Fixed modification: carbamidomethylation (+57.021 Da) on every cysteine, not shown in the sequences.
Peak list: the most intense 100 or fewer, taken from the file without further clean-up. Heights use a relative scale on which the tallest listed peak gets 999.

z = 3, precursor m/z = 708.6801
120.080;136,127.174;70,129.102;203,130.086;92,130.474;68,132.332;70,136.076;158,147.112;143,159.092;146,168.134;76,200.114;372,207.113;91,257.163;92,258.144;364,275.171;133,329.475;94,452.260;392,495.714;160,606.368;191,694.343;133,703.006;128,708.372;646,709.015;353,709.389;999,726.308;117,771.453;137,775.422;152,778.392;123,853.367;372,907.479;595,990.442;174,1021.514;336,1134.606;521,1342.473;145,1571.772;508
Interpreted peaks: 147.112 [y1], 275.171 [y2], 853.367 [y7], 990.442 [y8], 495.714 [y8^2], 200.114 [b1], 606.368 [b5], 907.479 [b7], 1021.514 [b8], 1134.606 [b9], 1571.772 [b13], 129.102 [y1-H2O], 130.086 [y1-NH3], 258.144 [y2-NH3], 775.422 [b6-NH3], 703.006 [precursor-NH3^3], 708.372 [internal PPVIWD], 136.076 [Imm-Y], 159.092 [Imm-W]
First choice: (carb)-RPPVIWDNLHANDYDQK
Estimated confidence: 0.85
Alternatives: none of these (prob. 0.15)
PTMs: carbamylation on the N-terminus
Error: +0.0 ppm
Explained intensity: 64%
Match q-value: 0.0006
Neutral mass: 2123.018 Da
Order taken from the database: P2-I5, W6-D7, A11-D13, Y14-D15

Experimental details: The study's record names Spodoptera frugiperda and Trichoplusia ni. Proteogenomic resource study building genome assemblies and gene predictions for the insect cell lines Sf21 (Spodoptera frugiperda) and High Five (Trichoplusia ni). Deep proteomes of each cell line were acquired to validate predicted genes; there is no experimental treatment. Enzyme used for proteolysis: trypsin. Where isotope peaks gave a fragment's charge, it was converted to its singly charged m/z.